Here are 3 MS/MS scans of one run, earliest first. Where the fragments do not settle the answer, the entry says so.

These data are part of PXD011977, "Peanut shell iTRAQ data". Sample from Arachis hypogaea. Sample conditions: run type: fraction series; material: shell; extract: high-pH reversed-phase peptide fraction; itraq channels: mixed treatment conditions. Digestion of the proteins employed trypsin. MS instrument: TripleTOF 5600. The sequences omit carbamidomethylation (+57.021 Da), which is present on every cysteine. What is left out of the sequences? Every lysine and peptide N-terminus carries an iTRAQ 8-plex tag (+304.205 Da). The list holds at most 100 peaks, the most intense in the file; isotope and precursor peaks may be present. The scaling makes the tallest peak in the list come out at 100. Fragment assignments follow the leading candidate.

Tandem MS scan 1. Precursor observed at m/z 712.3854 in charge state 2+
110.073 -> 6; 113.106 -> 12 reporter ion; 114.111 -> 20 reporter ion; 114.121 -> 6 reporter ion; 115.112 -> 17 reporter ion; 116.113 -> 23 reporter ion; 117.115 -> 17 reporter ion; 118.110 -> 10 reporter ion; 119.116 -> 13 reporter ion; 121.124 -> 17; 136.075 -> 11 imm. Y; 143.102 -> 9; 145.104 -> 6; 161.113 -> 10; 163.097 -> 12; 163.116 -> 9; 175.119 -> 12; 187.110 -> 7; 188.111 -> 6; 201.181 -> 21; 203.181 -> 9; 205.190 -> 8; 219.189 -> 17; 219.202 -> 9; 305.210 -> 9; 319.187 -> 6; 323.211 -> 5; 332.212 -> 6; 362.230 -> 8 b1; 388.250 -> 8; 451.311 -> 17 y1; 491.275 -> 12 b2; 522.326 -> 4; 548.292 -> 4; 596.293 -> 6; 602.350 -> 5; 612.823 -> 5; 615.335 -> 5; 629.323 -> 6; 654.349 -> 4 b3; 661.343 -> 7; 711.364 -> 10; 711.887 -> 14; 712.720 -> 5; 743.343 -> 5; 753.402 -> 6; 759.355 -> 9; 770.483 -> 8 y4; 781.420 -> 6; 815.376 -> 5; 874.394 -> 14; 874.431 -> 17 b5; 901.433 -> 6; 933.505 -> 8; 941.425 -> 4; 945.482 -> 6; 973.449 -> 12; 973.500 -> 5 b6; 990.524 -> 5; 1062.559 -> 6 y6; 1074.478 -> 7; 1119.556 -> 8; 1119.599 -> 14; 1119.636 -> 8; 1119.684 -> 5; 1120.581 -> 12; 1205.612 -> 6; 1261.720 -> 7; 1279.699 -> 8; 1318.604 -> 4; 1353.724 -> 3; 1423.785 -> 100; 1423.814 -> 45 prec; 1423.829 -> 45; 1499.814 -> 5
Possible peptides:
  GEYGYVK: possible

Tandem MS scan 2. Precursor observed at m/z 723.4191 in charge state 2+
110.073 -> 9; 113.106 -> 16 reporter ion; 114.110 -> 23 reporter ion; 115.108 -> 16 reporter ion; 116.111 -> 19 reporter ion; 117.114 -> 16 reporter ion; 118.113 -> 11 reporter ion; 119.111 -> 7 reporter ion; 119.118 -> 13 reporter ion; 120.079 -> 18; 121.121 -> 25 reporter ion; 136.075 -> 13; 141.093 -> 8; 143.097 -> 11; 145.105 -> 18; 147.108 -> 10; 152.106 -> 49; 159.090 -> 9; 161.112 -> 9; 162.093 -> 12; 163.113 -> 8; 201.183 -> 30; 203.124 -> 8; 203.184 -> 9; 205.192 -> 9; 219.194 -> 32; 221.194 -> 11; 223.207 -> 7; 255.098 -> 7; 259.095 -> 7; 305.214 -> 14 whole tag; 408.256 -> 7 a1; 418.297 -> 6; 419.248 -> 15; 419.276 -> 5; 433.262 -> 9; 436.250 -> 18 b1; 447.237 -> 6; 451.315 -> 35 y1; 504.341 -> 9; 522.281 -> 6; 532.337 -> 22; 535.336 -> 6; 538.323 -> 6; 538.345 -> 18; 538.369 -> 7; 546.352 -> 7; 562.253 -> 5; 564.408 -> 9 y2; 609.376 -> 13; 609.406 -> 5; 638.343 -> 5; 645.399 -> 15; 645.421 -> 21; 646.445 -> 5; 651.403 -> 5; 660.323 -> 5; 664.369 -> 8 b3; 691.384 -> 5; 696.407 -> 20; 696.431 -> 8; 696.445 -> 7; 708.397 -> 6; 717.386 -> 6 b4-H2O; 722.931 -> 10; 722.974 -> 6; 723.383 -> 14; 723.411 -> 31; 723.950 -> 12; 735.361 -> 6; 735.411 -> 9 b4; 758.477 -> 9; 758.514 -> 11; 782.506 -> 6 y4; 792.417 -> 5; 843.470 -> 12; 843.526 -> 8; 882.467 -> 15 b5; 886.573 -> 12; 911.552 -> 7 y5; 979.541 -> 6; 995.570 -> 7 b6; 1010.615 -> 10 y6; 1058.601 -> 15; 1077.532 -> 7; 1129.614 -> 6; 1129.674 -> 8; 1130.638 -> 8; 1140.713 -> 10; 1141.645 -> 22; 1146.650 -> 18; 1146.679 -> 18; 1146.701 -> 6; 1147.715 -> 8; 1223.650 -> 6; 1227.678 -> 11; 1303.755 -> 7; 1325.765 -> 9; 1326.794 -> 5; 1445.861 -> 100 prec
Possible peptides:
  MVEAFLK: probable
Modifications: only the fixed ones | Molecular formula: C53[13C]14H112N14[15N]2O16S | Error: -23.3 ppm | Backbone bonds with an ion: 6 of 6 | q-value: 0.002 | Order not fixed by the main ion series: none

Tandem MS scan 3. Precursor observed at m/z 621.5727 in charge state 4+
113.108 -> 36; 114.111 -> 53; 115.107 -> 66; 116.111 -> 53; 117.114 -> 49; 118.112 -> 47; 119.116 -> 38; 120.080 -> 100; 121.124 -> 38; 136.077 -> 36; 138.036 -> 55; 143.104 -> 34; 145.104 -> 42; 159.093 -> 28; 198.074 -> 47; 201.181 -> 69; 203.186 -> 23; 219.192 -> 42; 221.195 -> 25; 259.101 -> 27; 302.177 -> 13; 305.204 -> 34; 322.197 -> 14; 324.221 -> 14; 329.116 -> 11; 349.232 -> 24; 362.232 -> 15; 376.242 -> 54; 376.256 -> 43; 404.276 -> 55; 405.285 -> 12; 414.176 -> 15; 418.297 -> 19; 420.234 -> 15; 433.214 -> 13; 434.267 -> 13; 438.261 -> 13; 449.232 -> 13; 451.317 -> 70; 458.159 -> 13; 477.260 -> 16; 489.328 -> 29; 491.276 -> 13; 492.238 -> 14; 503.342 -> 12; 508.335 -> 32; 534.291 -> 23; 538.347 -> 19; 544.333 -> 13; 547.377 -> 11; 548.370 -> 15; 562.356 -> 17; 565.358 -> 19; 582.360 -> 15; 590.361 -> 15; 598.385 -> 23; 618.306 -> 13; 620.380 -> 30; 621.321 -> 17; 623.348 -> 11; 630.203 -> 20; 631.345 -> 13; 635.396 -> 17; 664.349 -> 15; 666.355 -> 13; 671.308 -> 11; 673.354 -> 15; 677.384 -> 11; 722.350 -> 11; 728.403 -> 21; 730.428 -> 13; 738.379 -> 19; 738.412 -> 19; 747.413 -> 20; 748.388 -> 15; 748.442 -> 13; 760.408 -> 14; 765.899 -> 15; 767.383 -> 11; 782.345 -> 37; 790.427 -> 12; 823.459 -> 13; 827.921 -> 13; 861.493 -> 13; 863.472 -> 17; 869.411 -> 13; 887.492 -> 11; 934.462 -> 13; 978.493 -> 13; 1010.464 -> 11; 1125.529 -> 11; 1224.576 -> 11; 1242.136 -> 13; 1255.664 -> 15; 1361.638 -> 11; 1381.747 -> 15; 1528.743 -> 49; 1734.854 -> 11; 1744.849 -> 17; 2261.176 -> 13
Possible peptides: unidentified